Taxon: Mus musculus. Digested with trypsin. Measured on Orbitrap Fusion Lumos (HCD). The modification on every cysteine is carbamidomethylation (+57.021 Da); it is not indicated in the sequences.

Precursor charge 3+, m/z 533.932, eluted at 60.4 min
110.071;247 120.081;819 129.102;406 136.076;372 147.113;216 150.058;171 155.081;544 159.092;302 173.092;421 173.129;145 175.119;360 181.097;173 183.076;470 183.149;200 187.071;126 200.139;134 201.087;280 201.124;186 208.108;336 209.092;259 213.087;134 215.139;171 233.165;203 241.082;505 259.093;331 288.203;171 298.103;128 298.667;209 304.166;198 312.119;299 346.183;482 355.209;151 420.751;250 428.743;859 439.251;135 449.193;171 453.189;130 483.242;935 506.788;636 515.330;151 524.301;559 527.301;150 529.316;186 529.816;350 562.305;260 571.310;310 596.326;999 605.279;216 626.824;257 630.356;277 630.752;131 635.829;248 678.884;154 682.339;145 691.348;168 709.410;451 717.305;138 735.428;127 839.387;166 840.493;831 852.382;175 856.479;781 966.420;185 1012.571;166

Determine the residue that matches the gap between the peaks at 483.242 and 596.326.
The two peaks differ by 113.084; this matches leucine or isoleucine (L/I), residue mass 113.084.

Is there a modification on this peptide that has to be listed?
Modifications to report: none.

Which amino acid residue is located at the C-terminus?
Arginine, R.

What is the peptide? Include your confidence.
- EAEEEGVFILHGNR [0.99]

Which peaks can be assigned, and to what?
{"y1": 175.119, "y3": 346.183, "y4": 483.242, "y5": 596.326, "y5²⁺": 298.667, "y6": 709.410, "y6²⁺": 355.209, "y7": 856.479, "y7²⁺": 428.743, "y9": 1012.571, "y9²⁺": 506.788, "y10²⁺": 571.310, "y11²⁺": 635.829, "b2": 201.087, "y10-H2O²⁺": 562.305, "y11-H2O²⁺": 626.824, "y12-H2O²⁺": 691.348, "b2-H2O": 183.076, "b3-H2O": 312.119, "a2": 173.092, "int EG": 187.071, "int EE-H2O": 241.082, "int EE": 259.093, "int GVF": 304.166, "imm H": 110.071, "imm F": 120.081}

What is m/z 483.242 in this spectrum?
m/z 483.242 corresponds to y4, i.e. the last 4 residues (HGNR), charge 1+.

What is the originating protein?
Glucoside xylosyltransferase 1 (Gxylt1, Q3UHH8), residues 318 to 331.

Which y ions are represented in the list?
y1, y3, y4, y5, y6, y7, y9, y10 and y11.